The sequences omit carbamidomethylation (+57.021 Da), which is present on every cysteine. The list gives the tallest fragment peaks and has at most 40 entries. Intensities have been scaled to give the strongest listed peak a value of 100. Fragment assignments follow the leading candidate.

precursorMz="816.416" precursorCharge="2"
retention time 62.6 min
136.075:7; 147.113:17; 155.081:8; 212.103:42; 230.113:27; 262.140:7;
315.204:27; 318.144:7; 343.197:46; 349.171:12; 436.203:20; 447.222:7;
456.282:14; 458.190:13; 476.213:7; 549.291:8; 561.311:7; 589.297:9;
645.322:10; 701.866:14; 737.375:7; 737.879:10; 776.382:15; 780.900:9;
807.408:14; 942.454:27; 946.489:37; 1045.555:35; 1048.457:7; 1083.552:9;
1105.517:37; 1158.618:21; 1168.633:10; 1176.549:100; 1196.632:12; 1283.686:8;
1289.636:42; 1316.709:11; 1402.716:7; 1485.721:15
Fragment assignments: no assignments
Best match: no peptide assigned
Precursor neutral mass: 1630.817 Da

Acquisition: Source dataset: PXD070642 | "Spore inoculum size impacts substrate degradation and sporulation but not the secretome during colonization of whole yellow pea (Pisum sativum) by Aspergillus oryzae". Organisms in this study: Lathyrus oleraceus and Aspergillus oryzae RIB40. Aqueous extracts of colonized peas; SDC lysis, TCEP/CAA reduction-alkylation, Lys-C/trypsin digestion, C18 cleanup; nanoLC C18 85 min gradient, Orbitrap Exploris 480 DDA HCD, technical triplicates. Experimental condition: material: aqueous extract of colonized pea; time: 7 days; medium: whole yellow pea (solid-state fermentation). Proteins were digested with trypsin. The peptides were measured on Orbitrap Exploris 480.